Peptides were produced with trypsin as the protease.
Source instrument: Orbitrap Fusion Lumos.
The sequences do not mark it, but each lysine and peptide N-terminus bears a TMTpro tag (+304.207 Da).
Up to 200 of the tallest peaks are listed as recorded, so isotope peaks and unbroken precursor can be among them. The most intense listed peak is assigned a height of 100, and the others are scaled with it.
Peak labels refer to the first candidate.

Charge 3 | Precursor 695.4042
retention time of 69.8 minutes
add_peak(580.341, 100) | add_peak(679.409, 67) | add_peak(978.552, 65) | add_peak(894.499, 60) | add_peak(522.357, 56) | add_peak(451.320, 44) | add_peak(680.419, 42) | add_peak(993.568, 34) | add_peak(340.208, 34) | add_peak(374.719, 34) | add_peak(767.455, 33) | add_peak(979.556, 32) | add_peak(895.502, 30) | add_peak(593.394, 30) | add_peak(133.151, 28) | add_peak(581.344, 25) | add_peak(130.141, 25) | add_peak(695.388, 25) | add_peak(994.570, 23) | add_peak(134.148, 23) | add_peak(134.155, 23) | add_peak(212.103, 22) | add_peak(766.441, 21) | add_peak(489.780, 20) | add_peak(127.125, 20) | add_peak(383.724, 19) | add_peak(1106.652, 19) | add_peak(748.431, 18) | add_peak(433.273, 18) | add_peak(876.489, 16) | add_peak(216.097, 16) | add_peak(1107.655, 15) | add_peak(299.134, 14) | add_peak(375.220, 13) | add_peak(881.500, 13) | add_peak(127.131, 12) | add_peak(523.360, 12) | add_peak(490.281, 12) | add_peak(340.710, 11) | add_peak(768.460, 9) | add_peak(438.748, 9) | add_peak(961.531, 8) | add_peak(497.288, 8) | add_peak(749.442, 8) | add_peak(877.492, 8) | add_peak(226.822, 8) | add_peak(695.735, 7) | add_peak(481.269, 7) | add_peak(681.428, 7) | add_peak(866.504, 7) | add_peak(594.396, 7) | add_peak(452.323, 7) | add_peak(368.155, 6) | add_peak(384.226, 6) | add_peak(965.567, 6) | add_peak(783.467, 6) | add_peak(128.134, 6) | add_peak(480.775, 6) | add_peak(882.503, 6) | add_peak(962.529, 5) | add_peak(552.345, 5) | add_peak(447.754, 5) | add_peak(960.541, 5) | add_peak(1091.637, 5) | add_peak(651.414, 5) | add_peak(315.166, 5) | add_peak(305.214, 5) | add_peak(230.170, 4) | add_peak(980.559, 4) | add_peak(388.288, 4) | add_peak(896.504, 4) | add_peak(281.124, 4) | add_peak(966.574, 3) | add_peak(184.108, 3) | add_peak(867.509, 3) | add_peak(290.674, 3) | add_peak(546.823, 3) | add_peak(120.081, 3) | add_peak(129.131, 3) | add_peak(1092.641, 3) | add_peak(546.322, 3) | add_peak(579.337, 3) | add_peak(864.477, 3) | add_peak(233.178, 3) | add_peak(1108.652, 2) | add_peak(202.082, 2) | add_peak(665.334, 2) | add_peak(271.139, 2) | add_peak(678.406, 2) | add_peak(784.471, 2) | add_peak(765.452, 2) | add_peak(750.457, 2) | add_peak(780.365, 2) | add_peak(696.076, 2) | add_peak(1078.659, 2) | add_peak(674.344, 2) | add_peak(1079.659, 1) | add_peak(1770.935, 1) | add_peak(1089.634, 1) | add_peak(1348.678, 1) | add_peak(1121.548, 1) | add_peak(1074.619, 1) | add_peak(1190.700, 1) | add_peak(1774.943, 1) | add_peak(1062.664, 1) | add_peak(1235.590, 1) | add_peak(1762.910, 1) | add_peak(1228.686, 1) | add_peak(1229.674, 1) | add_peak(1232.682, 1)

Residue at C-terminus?
It is lysine (K).

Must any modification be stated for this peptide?
No reportable modification.

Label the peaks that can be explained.
451.32 [y1 +K]; 522.36 [y2 +A]; 593.39 [y3 +A]; 767.46 [y5 +SS]; 881.50 [y6 +N]; 978.55 [y7 +P]; 489.78 [y7^2+]; 1091.64 [y8 +L]; 546.32 [y8^2+]; 1190.70 [y9 +V]; 433.27 [b2 +GA]; 580.34 [b3 +F]; 679.41 [b4 +V]; 766.44 [b5 +S]; 894.50 [b6 +Q]; 993.57 [b7 +V]; 1106.65 [b8 +L]; 864.48 [y6-NH3]; 960.54 [y7-H2O]; 961.53 [y7-NH3]; 480.78 [y7-H2O^2+]; 481.27 [y7-NH3^2+]; 1074.62 [y8-NH3]; 748.43 [b5-H2O]; 876.49 [b6-H2O]; 1089.63 [b8-NH3]; 552.35 [a3]; 651.41 [a4]; 866.50 [a6]; 965.57 [a7]; 1078.66 [a8]; 184.11 [PN-CO internal]; 202.08 [NS internal]; 212.10 [PN internal]; 216.10 [SQ internal]; 281.12 [PNS-H2O internal]; 299.13 [PNS internal]; 315.17 [VSQ internal]; 120.08 [immonium F]; 305.21 [whole tag]; 127.13 [reporter]; 127.13 [reporter]; 128.13 [reporter]; 129.13 [reporter]; 130.14 [reporter]; 133.15 [reporter]; 134.15 [reporter]; 134.16 [reporter]; 452.32 [y1 isotope]; 490.28 [y7^2+ isotope]; 523.36 [y2 isotope]; 546.82 [y8^2+ isotope]; 581.34 [b3 isotope]; 594.40 [y3 isotope]; 768.46 [y5 isotope]; 867.51 [a6 isotope]; 877.49 [b6-H2O isotope]; 882.50 [y6 isotope]; 895.50 [b6 isotope]; 896.50 [b6 2nd isotope]; 962.53 [y7-NH3 isotope]; 966.57 [a7 isotope]; 979.56 [y7 isotope]; 980.56 [y7 2nd isotope]; 994.57 [b7 isotope]; 1079.66 [a8 isotope]; 1092.64 [y8 isotope]; 1107.66 [b8 isotope]; 1108.65 [b8 2nd isotope]

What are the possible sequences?
1. GAFVSQVLPNSSAAK (prob. 99%)

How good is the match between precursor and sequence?
The error is -0.7 ppm, given a calculated m/z of 695.4047.

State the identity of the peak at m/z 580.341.
At m/z 580.341: b3, corresponding to the first 3 residues (GAF), charge 1+.

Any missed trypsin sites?
Zero.

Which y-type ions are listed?
y1, y2, y3, y5, y6, y7, y8 and y9.